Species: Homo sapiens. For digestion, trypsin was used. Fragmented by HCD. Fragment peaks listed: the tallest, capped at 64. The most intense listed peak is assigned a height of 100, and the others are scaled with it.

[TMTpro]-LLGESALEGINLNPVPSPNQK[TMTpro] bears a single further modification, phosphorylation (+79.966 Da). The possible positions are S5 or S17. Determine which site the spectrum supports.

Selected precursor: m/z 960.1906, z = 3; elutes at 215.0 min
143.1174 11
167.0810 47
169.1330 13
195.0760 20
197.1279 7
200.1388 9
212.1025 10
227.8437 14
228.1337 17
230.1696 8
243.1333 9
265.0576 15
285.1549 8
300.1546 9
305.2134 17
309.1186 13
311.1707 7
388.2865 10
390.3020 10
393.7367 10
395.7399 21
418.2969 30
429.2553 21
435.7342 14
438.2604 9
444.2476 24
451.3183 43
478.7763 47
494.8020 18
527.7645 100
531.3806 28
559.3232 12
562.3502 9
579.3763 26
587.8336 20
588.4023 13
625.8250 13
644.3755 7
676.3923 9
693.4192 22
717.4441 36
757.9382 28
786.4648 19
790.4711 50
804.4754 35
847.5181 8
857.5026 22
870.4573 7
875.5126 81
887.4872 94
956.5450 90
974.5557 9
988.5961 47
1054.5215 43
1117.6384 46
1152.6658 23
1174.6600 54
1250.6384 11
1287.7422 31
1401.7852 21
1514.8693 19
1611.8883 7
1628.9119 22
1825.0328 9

Assigned site S17: [TMTpro]-LLGESALEGINLNPVPS[Phospho]PNQK[TMTpro]. Evidence: y6(2+) at 527.7645, b6 at 875.5126 and b9 at 1174.6600. Fits S17. Does not fit S5.

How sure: 99%
Fragment assignments: 451.3183 [y1]; 579.3763 [y2]; 693.4192 [y3]; 790.4711 [y4]; 395.7399 [y4(2+)]; 1054.5215 [y6]; 527.7645 [y6(2+)]; 1250.6384 [y8]; 625.8250 [y8(2+)]; 418.2969 [b1]; 531.3806 [b2]; 588.4023 [b3]; 717.4441 [b4]; 804.4754 [b5]; 875.5126 [b6]; 988.5961 [b7]; 1117.6384 [b8]; 1174.6600 [b9]; 1287.7422 [b10]; 1401.7852 [b11]; 1514.8693 [b12]; 1628.9119 [b13]; 1825.0328 [b15]; 562.3502 [y2-NH3]; 676.3923 [y3-NH3]; 956.5450 [y6-H3PO4]; 478.7763 [y6-H3PO4(2+)]; 1152.6658 [y8-H3PO4]; 786.4648 [b5-H2O]; 857.5026 [b6-H2O]; 1611.8883 [b13-NH3]; 390.3020 [a1]; 847.5181 [a6]; 169.1330 [int PV-CO]; 197.1279 [int PV]; 200.1388 [int IN-CO]; 212.1025 [int NP]; 228.1337 [int IN]; 243.1333 [int LE]; 265.0576 [int PS[Phospho]]; 285.1549 [int GIN]; 300.1546 [int LGE]; 311.1707 [int NPV]; 305.2134 [tag ion]